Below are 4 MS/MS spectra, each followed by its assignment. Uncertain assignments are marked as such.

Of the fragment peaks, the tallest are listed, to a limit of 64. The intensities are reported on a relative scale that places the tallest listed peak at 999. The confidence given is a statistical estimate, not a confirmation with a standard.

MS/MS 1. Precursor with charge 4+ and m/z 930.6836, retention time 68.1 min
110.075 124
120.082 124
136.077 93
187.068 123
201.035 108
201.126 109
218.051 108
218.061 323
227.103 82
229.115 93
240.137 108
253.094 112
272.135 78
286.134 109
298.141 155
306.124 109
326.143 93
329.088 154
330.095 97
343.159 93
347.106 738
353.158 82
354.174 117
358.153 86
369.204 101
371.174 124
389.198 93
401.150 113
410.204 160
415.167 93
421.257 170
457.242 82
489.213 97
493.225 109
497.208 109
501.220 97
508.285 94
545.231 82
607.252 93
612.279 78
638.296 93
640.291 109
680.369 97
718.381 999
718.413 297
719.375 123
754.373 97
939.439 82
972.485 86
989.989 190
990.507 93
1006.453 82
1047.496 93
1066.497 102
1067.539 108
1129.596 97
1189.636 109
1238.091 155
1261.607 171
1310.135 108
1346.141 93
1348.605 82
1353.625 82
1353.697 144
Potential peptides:
1. C[Carbamidomethyl]GEVGEVGGGGAAGSPFHDAFQYVFSFRDPAEVFR (0.60)
2. something unlisted (0.40)
Fragment ions:
ion	m/z
imm(F)	120.082
imm(Y)	136.077
b2	218.061
internal PAE	298.141
b3-18	329.088
internal GEVG	343.159
b3	347.106
internal YVF	410.204
y3	421.257
y6	718.381
y8-17	972.485
y16^2+	989.989
y17^2+	1047.496
y20^2+	1238.091
y22^2+	1310.135

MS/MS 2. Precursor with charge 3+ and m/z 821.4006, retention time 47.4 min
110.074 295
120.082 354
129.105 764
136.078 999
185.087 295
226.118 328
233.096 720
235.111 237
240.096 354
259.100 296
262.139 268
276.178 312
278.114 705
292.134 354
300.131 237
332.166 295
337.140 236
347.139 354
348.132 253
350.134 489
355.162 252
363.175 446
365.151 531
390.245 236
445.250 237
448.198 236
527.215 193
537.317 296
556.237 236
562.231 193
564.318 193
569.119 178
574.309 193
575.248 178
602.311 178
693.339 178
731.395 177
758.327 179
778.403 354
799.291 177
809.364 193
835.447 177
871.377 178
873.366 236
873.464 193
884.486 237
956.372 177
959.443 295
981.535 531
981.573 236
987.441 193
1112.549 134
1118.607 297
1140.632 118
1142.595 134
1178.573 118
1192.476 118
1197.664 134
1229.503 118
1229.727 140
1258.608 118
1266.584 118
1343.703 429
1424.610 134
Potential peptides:
1. YNSYQSFQTPQHPSFLFKDK (0.90)
Formula: C115H160N28O33
Explained intensity: 33%
Cleavages seen: 7 of 19
Protein: Galectin-3-binding protein (Lgals3bp, Q07797)
Protein positions: 447-466
Fragment ions:
ion	m/z
imm(H)	110.074
imm(F)	120.082
imm(Y)	136.078
y2	262.139
b2	278.114
b3-18	347.139
internal PQH	363.175
b3	365.151
y13-17^2+	778.403
y7	884.486
y8	981.535
y9	1118.607
y11	1343.703

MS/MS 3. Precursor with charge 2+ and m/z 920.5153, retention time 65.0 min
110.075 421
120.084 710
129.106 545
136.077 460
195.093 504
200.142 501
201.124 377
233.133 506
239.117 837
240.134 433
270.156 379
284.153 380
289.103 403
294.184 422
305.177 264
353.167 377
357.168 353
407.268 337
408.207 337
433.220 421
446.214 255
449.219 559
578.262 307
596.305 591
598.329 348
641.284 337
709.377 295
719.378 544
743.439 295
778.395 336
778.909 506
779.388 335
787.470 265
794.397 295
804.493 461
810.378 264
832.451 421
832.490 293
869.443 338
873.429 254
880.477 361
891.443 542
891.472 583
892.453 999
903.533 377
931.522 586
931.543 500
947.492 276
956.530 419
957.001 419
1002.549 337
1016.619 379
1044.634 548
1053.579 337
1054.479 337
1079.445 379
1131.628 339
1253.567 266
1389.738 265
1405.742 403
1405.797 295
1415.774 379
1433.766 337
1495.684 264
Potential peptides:
1. RTLFSNIVLSGGSTLFK (0.90)
Formula: C84H138N22O24
Explained intensity: 19%
Cleavages seen: 6 of 16
Fragment ions:
ion	m/z
imm(F)	120.084
y2	294.184
y3	407.268
y7	709.377
b6	719.378
y8-18	778.395
y8-17	779.388
b8	931.543
b9	1044.634
a14	1405.797
b14-18	1415.774
b14	1433.766

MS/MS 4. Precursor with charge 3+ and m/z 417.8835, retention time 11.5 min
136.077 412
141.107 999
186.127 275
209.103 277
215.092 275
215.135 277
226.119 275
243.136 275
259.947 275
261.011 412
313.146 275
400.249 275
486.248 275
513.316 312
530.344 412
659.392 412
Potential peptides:
1. GKYEDEINKR (0.70)
2. something unlisted (0.30)
Fragment ions:
ion	m/z
imm(Y)	136.077
b2	186.127
y4-17	513.316
y4	530.344
y5	659.392

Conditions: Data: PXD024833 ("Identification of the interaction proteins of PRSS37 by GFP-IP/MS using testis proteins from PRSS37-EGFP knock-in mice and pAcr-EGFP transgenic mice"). The biological source of the sample is Mus musculus. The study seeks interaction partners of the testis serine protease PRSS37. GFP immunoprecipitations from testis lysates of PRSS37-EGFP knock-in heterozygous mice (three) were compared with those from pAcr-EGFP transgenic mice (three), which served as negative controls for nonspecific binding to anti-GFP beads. Proteolysis: trypsin. The instrument in this experiment was TripleTOF 5600.